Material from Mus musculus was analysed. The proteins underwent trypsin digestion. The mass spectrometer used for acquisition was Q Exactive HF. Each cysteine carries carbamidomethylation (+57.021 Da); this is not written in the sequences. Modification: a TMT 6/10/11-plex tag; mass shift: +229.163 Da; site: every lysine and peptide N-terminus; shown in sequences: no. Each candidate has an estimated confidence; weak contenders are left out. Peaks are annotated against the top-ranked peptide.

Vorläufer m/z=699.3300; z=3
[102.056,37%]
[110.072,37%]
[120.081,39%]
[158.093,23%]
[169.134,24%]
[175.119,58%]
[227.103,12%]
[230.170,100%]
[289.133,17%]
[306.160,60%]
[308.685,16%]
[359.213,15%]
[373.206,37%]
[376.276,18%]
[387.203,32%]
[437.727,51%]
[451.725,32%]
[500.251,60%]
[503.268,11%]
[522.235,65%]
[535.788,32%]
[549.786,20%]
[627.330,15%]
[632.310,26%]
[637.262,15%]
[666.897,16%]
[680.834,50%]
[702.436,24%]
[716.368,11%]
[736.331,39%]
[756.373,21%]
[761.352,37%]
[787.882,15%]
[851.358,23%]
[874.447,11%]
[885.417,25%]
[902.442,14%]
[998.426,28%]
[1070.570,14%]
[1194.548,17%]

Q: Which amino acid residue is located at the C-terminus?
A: Arginine (R)

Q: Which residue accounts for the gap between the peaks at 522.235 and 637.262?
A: The spacing of 115.027 matches aspartate (D), whose residue mass is 115.027.

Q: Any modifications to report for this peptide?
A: None.

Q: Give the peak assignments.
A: 175.119 y1 +R | 306.160 y2 +M | 522.235 y4 +SE | 637.262 y5 +D | 736.331 y6 +V | 851.358 y7 +D | 998.426 y8 +F | 1194.548 y10 +PV | 359.213 b1 +E | 387.203 b4++ +REE | 902.442 b5 +E | 451.725 b5++ | 500.251 b6++ +P | 549.786 b7++ +V | 680.834 b9++ +FD | 787.882 b11++ +VD | 158.093 y1-NH3 | 289.133 y2-NH3 | 627.330 b3-NH3 | 756.373 b4-NH3 | 885.417 b5-NH3 | 874.447 a5 | 227.103 int(EP) | 102.056 imm(E) | 120.081 imm(F) | 230.170 intact tag

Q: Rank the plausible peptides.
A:
1. EREEEPVFDVDSEMR 90%